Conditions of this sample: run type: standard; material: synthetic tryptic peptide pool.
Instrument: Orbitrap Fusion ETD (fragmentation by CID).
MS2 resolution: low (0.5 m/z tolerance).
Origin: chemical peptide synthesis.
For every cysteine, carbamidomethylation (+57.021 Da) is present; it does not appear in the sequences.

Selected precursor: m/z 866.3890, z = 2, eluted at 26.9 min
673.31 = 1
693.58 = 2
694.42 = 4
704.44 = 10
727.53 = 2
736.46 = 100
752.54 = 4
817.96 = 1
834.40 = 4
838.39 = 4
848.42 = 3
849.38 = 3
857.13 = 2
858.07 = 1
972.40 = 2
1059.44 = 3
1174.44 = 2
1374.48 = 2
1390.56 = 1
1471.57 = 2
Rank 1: PYPPQQYSSFQM[Oxidation]DK (90%)
PTMs: oxidation on M12
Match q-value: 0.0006
Neutral mass: 1730.763 Da
Residues whose order the peaks leave open: P1-Y2, P3-K14
What each peak is: {"y12": 1471.57, "y12²⁺": 736.46, "b6-NH3": 694.42}